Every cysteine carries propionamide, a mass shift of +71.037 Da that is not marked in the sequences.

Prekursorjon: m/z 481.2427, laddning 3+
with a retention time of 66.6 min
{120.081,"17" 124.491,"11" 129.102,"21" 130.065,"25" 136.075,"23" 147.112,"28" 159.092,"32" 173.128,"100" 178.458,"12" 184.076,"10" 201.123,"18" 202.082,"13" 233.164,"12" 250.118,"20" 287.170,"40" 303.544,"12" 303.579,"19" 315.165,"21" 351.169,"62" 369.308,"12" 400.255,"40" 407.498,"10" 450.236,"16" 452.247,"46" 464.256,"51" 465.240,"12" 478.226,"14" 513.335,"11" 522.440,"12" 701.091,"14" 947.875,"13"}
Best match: SLNYWSNLLGM(+15.99)K (confidence 99%)
Mods: oxidation on M11 | Chemical formula: C65H100N16O19S | Calculated monoisotopic mass: 1440.7071 Da | Precursor error: -0.6 ppm | Backbone bonds with an ion: 6 of 11 | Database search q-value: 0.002 | Protein match: Glyoxalase domain-containing protein 4 (GLOD4, A0AAF6DM94) | Protein positions: 151-162 | Measured neutral mass: 1440.706 Da | Stretches of unproven order: S1-L2, W5-L8, G10-M11
Peak assignments: 173.13 is a2 | 351.17 is y3 | 464.26 is y4 | 400.26 is y4-CH4SO | 287.17 is a3 | 159.09 is immonium W | 147.11 is y1 | 136.08 is immonium Y | 315.17 is b3 | 129.10 is y1-H2O | 201.12 is b2 | 450.24 is a4 | 478.23 is b4 | 202.08 is int SN | 513.34 is y5-CH4SO

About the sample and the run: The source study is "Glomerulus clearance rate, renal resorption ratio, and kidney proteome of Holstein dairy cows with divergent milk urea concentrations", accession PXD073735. Organism: Bos taurus. Recorded for this sample: strain: German Holstein; material: kidney cortex and medulla; medium: total mixed ration, 15% crude protein. Digestion enzyme: trypsin. Instrument = Q Exactive HF.